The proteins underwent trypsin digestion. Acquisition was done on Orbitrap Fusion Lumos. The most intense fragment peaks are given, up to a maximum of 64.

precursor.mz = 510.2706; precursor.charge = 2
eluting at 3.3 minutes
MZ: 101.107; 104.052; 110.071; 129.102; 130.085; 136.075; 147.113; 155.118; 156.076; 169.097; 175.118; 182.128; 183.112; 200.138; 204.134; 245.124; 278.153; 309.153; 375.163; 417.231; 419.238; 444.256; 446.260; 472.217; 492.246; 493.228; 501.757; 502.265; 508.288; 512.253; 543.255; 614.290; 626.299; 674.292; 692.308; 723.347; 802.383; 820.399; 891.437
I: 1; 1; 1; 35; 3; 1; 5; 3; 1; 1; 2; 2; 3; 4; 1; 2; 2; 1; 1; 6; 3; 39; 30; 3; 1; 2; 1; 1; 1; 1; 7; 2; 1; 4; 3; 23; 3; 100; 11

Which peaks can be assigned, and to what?
y1+ +K 147.113, y2+ +M 278.153, y4+ +YA 512.253, y5+ +N 626.299, y6+ +P 723.347, y7+ +P 820.399, y8+ +A 891.437, b2+ +KA 200.138, b5+ +PPN 508.288, y1-H2O+ 129.102, y1-NH3+ 130.085, b2-H2O+ 182.128, b2-NH3+ 183.112, a1+ 101.107, precursor-NH3++ 501.757, int AP 169.097, int PPN 309.153, int PNY 375.163, int PPNY 472.217, int PPNYA 543.255, int PPNYAM 674.292, imm M 104.052, imm Y 136.075

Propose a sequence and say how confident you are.
KAPPNYAMK
Conf.: very strong, 99%